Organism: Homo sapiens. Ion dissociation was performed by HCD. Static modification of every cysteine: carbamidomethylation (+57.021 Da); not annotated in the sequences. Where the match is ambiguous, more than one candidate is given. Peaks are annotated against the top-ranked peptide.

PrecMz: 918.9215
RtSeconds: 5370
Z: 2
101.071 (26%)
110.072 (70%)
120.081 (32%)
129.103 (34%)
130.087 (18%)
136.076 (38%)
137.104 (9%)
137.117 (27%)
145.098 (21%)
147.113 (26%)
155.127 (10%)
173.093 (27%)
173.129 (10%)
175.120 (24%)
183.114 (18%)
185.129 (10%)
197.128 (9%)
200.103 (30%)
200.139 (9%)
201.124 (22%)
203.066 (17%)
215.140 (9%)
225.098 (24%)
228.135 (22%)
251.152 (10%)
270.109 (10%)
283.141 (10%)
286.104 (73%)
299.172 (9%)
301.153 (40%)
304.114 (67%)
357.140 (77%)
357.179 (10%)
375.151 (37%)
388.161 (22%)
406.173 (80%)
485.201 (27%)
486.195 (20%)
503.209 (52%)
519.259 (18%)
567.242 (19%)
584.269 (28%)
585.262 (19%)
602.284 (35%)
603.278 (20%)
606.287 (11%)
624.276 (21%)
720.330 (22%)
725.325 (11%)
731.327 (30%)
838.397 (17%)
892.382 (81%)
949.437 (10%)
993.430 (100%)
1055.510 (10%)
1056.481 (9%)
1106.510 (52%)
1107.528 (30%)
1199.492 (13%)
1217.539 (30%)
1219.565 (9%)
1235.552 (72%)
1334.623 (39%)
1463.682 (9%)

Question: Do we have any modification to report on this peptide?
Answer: No reportable modification.

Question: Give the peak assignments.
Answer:
- 101.07: Q immonium
- 110.07: H immonium
- 136.08: Y immonium
- 145.10: TA-CO internal
- 173.09: TA internal
- 173.13: SL-CO internal
- 183.11: SL-H2O internal
- 197.13: LT-H2O internal
- 200.10: AQ internal
- 200.14: QV-CO internal
- 201.12: SL internal
- 203.07: b2
- 215.14: LT internal
- 225.10: HS internal
- 228.14: QV internal
- 251.15: LH internal
- 283.14: TAQ-H2O internal
- 286.10: b3-H2O
- 299.17: AQV internal
- 301.15: TAQ internal
- 304.11: b3
- 357.14: b4-H2O
- 357.18: QVE internal
- 375.15: b4
- 388.16: y3-H2O
- 406.17: y3
- 485.20: b5-H2O
- 503.21: b5
- 519.26: y4
- 584.27: b6-H2O
- 602.28: b6
- 606.29: y5
- 720.33: y6
- 731.33: b7
- 892.38: y8
- 993.43: y9
- 1106.51: y10
- 1217.54: y11-H2O
- 1235.55: y11
- 1334.62: y12

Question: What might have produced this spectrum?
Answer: SDTAQVELTGDNSLHSY
Assignment confidence: 99%

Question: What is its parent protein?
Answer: Peptide-N(4)-(N-acetyl-beta-glucosaminyl)asparagine amidase (NGLY1, Q96IV0), residues 587 to 603.

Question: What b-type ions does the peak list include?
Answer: b2, b3, b4, b5, b6 and b7.